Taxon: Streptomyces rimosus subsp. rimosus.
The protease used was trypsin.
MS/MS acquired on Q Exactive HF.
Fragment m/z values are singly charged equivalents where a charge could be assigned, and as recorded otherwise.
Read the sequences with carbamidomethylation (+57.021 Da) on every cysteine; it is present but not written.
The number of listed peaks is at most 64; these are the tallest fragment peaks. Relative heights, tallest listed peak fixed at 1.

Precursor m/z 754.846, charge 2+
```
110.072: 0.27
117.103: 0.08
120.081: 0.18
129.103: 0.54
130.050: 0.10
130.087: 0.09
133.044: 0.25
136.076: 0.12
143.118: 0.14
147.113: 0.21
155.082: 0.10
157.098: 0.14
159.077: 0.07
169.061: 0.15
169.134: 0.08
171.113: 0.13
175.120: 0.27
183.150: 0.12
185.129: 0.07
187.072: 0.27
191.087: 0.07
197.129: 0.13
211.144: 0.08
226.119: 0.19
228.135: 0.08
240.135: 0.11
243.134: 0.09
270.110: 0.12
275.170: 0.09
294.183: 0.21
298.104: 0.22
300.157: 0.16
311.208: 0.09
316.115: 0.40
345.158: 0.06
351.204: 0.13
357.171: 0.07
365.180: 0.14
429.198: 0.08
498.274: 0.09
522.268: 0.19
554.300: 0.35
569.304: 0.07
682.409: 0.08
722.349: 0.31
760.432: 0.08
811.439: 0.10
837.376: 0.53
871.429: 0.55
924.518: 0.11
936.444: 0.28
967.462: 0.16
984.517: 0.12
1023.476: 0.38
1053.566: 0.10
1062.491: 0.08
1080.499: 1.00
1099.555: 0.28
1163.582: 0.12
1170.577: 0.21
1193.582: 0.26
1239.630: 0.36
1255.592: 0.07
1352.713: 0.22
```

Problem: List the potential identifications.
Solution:
- EGELGSVDAEFAER | high

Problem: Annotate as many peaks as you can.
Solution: 1080.499 [y10], 837.376 [y7], 316.115 [b3], 1023.476 [y9], 722.349 [y6], 936.444 [y8], 175.120 [y1], 187.072 [b2], 1193.582 [y11], 298.104 [b3-H2O], 522.268 [y4], 120.081 [imm. F], 300.157 [int. GEL], 169.061 [b2-H2O], 429.198 [b4], 1062.491 [y10-H2O], 159.077 [a2]

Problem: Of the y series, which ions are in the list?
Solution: y1, y4, y6, y7, y8, y9, y10 and y11.

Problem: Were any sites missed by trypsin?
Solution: No missed sites.